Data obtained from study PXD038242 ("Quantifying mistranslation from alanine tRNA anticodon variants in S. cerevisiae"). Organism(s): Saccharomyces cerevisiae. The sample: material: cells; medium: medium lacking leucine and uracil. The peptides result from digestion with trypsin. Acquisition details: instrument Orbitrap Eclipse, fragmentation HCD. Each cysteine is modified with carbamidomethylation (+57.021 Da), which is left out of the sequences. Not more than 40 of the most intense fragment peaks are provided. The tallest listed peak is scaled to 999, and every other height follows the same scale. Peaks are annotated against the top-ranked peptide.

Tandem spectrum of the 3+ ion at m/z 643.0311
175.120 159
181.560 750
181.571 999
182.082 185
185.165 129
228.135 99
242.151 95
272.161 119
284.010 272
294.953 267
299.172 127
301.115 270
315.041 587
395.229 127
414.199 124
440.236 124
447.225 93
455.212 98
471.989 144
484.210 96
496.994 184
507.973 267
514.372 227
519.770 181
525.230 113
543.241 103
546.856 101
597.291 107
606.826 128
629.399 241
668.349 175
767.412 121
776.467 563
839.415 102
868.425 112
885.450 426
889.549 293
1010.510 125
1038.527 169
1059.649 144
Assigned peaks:
| m/z | ion |
|---|---|
| 175.12 | y(1) |
| 514.37 | y(4) |
| 519.77 | b(8)^2 |
| 629.40 | y(5) |
| 776.47 | y(6) |
| 868.43 | b(7) |
| 889.55 | y(7) |
| 1038.53 | b(8) |
| 1059.65 | y(8) |
Best hit: IPDPM[+15.9949]K[+42.0106]QK[+42.0106]LFDILIR
Est. probability: 0.30
Alternatives: something unlisted - 0.70
Precursor neutral mass: 1926.071 Da